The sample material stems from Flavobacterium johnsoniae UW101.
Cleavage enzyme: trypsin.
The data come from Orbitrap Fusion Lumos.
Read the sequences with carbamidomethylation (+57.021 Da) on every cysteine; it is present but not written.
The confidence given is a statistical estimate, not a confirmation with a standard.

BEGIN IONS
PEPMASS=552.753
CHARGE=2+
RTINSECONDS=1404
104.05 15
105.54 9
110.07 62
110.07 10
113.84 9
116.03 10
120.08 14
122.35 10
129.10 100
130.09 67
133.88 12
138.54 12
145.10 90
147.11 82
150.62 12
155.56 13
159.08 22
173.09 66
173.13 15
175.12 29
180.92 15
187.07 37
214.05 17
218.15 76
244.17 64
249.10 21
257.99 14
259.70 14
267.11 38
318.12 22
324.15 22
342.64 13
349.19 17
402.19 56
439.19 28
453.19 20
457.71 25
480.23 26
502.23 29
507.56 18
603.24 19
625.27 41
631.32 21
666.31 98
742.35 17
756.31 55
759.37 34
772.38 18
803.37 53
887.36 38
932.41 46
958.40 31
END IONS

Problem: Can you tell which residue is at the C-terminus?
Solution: Lysine (K)

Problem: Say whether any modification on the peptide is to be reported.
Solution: No.

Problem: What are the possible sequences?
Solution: TAEHWMMAK [99%]

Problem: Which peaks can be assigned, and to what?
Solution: y1 (147.11); y2 (218.15); y3 (349.19); y4 (480.23); y5 (666.31); y6 (803.37); y6^2 (402.19); y7 (932.41); y8^2 (502.23); b2 (173.09); b4 (439.19); b5 (625.27); b6 (756.31); b7 (887.36); b8 (958.40); y1-H2O (129.10); y1-NH3 (130.09); y7-H2O^2 (457.71); a2 (145.10); int. EH-H2O (249.10); int. EH (267.11); int. WM (318.12); int. HW (324.15); int. EHW (453.19); imm M (104.05); imm H (110.07)

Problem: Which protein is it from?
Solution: NADAR domain-containing protein (Fjoh_0750, A5FLX8), residues 50 to 58.

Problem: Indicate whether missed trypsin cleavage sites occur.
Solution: Missed cleavages: none.

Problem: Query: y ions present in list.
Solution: y1, y2, y3, y4, y5, y6, y7 and y8.